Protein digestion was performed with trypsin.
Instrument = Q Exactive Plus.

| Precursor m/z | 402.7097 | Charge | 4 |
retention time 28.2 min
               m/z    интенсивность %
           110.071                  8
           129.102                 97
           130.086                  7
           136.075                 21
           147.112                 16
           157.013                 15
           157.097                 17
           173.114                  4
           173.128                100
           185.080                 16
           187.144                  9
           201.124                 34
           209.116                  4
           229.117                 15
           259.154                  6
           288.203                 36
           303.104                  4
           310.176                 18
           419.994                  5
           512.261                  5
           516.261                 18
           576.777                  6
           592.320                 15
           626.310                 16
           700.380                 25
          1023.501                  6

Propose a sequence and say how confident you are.
#1 GVSIVEADHPHGVYK (99%)

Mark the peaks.
| m/z | ion |
|---|---|
| 147.112 | y1 +K |
| 310.176 | y2 +Y |
| 700.380 | y6 |
| 1023.501 | y9 +ADH |
| 512.261 | y9++ |
| 576.777 | y10++ +E |
| 626.310 | y11++ +V |
| 157.097 | b2 +GV |
| 130.086 | y1-NH3 |
| 129.102 | a2 |
| 173.128 | int SI-CO |
| 201.124 | int SI |
| 229.117 | int VE |
| 110.071 | imm(H) |
| 136.075 | imm(Y) |

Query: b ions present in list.
b2.

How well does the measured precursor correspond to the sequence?
Against the calculated m/z of 402.7099, the error is -0.4 ppm.

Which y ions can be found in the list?
y1, y2, y6, y9, y10 and y11.